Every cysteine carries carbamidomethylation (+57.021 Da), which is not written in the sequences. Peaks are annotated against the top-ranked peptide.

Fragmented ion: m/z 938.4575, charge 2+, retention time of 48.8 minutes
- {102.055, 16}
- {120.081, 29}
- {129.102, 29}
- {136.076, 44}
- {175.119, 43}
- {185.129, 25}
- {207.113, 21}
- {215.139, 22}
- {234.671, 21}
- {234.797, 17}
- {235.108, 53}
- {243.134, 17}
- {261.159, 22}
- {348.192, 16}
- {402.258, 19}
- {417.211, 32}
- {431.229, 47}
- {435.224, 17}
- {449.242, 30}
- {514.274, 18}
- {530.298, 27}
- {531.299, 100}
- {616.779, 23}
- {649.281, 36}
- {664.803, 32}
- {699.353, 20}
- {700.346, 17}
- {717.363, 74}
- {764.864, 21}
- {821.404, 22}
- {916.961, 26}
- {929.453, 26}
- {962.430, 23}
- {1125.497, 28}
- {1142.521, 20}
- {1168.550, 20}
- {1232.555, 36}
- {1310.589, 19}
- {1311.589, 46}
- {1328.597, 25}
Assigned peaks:
531.299,y4
717.363,y6
235.108,b2
431.229,b4-H2O
136.076,immonium Y
175.119,y1
664.803,y10^2+
449.242,b4
120.081,immonium F
1125.497,y9-NH3
530.298,b5-H2O
929.453,precursor-H2O^2+
1328.597,y10
185.129,AI internal
962.430,y8-NH3
215.139,IT internal
821.404,y13^2+
207.113,a2
764.864,y12^2+
1142.521,y9
699.353,y6-H2O
1310.589,y10-H2O
402.258,y3
514.274,y4-NH3
102.055,immonium E
348.192,b3
Likeliest peptide: YAITVWYFDADERAR (prob. 99%)
Modified residues: none
Calculated monoisotopic mass: 1874.8951 Da
Precursor mass error: +2.8 ppm
Backbone bonds with an ion: 9 of 14
Protein: Egl nine homolog 1 (EGLN1, Q9GZT9)
Taxon: Homo sapiens
Order taken from the database: Y1-A2, Y7-D9, A10-D11, R13-A14

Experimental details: The sample was obtained from Homo sapiens. The sample: strain: HEK293T; medium: DMEM with 10% fetal calf serum and 2 mM glutamine; method: Q Exactive, HCD, label-free. Digested with trypsin. Ion dissociation was performed by HCD.